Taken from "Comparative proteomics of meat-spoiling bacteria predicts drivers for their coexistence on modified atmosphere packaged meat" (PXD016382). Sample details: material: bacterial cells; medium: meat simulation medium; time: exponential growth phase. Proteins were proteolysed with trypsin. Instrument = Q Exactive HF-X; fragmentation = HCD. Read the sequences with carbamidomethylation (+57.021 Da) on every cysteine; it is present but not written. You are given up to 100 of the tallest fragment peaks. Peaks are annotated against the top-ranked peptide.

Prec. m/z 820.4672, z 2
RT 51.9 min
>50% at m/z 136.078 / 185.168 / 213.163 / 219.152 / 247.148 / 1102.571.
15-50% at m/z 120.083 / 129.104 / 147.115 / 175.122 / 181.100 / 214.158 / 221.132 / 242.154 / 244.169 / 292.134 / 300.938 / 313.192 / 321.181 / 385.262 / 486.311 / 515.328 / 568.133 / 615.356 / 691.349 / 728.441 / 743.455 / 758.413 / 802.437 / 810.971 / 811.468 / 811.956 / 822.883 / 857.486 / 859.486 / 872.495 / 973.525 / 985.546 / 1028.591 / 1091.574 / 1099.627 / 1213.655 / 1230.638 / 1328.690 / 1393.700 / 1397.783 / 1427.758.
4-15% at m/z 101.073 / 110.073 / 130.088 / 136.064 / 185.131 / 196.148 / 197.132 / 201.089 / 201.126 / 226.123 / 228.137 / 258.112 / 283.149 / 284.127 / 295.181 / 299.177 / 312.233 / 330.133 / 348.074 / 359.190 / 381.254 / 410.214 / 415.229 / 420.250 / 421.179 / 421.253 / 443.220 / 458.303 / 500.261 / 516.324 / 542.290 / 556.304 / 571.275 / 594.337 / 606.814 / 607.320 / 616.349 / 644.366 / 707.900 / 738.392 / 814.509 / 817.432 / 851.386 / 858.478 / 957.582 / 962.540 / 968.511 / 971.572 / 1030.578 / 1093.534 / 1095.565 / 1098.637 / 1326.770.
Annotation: 147.12 [y_1 +K] | 458.30 [y_4 +PTL] | 515.33 [y_5 +G] | 644.37 [y_6 +E] | 758.41 [y_7 +N] | 857.49 [y_8 +V] | 985.55 [y_9 +Q] | 1098.64 [y_10 +I] | 1213.66 [y_11 +D] | 1328.69 [y_12 +S(fo)] | 1427.76 [y_13 +V] | 213.16 [b_2 +LV] | 312.23 [b_3 +V] | 542.29 [b_5 +S(fo)D] | 129.10 [y_1-H2O] | 130.09 [y_1-NH3] | 968.51 [y_9-NH3] | 185.17 [a_2] | 284.13 [internal-EGP] | 330.13 [internal-VS(fo)D] | 443.22 [internal-VS(fo)DI] | 101.07 [Q immonium]
Match: LVVS(fo)DIQVNEGPTLK
How sure: very likely
Molecular formula: C72H122N18O25; Error: +22.5 ppm; Explained intensity: 28%; Cleavages seen: 11 of 14; Source protein: Large ribosomal subunit protein uL22 (rplV, A0A1D2LCI4); Observed mass: 1638.920 Da; Order not fixed by the main ion series: L1-V2, P12-L14